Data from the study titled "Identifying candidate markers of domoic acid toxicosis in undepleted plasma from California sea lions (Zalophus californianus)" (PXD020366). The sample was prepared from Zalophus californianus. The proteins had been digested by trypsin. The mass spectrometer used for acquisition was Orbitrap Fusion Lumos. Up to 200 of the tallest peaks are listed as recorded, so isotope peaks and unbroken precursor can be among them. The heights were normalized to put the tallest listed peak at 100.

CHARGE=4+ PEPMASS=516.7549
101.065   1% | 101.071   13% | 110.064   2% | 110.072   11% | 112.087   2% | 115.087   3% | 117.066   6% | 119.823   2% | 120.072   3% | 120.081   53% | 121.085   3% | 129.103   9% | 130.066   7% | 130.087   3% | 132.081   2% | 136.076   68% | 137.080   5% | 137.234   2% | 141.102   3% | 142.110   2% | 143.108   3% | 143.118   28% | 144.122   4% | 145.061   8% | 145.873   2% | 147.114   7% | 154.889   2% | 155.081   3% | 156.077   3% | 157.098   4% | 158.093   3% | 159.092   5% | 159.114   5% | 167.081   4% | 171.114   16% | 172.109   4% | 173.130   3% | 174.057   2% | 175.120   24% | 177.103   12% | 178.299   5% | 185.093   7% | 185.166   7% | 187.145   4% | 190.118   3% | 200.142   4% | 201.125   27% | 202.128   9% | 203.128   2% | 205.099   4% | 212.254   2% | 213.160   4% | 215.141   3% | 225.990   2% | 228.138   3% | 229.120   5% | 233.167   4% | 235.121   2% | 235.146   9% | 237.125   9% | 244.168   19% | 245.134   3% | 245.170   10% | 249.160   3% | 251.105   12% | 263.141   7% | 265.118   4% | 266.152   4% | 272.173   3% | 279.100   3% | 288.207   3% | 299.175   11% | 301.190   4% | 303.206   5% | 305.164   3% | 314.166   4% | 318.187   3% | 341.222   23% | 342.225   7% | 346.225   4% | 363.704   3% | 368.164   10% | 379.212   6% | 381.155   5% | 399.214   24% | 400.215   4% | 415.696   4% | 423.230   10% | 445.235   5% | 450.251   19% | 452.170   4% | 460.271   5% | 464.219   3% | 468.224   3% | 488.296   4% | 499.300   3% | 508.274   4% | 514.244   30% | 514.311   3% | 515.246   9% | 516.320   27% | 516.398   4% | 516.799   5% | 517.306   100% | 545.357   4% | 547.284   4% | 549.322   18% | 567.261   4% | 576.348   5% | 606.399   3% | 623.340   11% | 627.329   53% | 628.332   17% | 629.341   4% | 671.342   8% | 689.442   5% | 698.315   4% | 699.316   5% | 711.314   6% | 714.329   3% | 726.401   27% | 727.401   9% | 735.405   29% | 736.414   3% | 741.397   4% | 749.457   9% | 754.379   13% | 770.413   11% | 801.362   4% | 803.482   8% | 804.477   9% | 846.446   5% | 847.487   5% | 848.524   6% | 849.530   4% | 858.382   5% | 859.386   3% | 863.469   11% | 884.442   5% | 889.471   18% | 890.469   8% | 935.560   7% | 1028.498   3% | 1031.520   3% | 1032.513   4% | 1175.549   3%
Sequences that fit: {"GSSVHQDFLGFYVLDSHR": "almost certain"}
Molecular formula: C93H134N26O28
Theoretical neutral mass: 2062.9861 Da
Precursor error: +2.1 ppm
Bonds covered: 12 of 17
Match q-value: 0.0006
From protein: Inter-alpha-trypsin inhibitor heavy chain H1 (ITIH1, A0A6J2CEM9)
Location: 815-832
Species: Zalophus californianus
Neutral mass: 2062.990 Da
Peak identities: 136.08 = imm Y; 627.33 = y5; 120.08 = imm F; 514.24 = y4; 726.40 = y6; 175.12 = y1; 399.21 = y3; 889.47 = y7; 628.33 = y5 isotope; 101.07 = imm Q; 110.07 = imm H; 368.16 = internal GFY; 727.40 = y6 isotope; 515.25 = y4 isotope; 890.47 = y7 isotope; 145.06 = b2; 711.31 = b7; 117.07 = a2; 858.38 = b8; 445.24 = y7++; 137.08 = imm Y isotope; 381.16 = internal HQD; 314.17 = y5++; 400.22 = y3 isotope; 547.28 = y9++; 1032.51 = precursor++; 468.22 = b5; 121.09 = imm F isotope; 1028.50 = b10; 363.70 = y6++; 305.16 = y5-H2O++; 859.39 = b8 isotope; 1175.55 = b11; 318.19 = internal FLG; 158.09 = y1-NH3; 112.09 = imm R-NH3